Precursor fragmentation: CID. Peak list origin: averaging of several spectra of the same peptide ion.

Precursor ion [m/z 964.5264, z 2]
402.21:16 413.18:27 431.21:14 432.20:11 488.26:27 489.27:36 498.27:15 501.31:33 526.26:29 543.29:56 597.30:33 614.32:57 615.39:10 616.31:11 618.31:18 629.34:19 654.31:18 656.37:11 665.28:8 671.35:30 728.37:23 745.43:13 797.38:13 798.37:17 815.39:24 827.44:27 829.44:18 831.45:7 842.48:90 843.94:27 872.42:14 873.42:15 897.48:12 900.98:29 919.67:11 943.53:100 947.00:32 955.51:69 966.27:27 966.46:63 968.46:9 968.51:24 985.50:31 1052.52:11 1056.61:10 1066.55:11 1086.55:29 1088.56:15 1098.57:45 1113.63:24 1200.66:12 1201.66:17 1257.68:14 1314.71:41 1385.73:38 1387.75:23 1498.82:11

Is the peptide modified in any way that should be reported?
No modifications to list.

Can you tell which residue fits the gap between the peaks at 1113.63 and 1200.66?
A residue mass of 87.03, that of serine (S), matches the observed gap of 87.03.

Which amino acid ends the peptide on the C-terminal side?
Arginine (R).

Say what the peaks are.
501.31 = y4, 745.43 = y6 +ML, 842.48 = y7 +P, 943.53 = y8 +T, 1056.61 = y9 +I, 1113.63 = y10 +G, 1200.66 = y11 +S, 1257.68 = y12 +G, 629.34 = y12++, 1314.71 = y13 +G, 1385.73 = y14 +A, 1498.82 = y15 +I, 843.94 = y17++ +GM, 543.29 = b5, 614.32 = b6 +A, 671.35 = b7 +G, 728.37 = b8 +G, 815.39 = b9 +S, 872.42 = b10 +G, 985.50 = b11 +I, 1086.55 = b12 +T, 413.18 = b4-NH3, 526.26 = b5-NH3, 597.30 = b6-NH3, 654.31 = b7-NH3, 797.38 = b9-H2O, 798.37 = b9-NH3, 968.46 = b11-NH3, 955.51 = prec-H2O++, 873.42 = b10 iso1, 1201.66 = y11 iso1

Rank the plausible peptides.
QIGMIAGGSGITPMLQVVR, very high, 99%

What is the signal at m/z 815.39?
The peak at m/z 815.39 is the ion b9, which here means the first 9 residues (QIGMIAGGS), charge 1+.